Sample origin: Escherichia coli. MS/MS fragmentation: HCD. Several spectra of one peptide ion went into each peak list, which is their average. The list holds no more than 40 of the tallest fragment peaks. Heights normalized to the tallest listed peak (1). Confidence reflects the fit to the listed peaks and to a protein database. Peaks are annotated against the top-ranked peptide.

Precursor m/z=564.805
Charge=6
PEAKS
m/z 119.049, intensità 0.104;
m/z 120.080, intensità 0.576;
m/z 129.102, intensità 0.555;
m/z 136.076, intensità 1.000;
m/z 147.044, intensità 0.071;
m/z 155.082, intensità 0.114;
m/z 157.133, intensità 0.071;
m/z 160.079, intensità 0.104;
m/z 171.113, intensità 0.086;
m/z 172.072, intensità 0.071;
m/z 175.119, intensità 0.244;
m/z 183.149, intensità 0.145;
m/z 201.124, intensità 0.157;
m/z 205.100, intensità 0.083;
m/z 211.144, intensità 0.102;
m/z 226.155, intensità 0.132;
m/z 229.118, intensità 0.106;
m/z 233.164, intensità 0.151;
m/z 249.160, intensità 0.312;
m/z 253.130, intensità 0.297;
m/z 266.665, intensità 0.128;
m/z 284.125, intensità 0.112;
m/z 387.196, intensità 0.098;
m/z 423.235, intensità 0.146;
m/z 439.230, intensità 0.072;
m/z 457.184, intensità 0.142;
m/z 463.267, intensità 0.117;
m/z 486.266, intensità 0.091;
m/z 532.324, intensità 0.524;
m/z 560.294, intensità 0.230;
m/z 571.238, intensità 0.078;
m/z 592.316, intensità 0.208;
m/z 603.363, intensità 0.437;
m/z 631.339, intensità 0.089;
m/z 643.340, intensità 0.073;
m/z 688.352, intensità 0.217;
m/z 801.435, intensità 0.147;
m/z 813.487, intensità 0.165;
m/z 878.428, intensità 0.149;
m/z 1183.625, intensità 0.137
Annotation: 175.119 is y1; 423.235 is y3; 560.294 is y4; 688.352 is y5; 801.435 is y6; 1183.625 is y10; 592.316 is y10(2+); 249.160 is a2; 155.082 is int. PG; 171.113 is int. IG; 172.072 is int. GN; 183.149 is int. LP-CO; 201.124 is int. EV-CO; 211.144 is int. LP; 226.155 is int. PK; 229.118 is int. EV; 284.125 is int. PGE; 439.230 is int. HSTI; 120.080 is immonium F; 136.076 is immonium Y
Peptide candidates:
1) YIGNIKLFASHSTIELPKGMPGEVLQHFTR [0.60]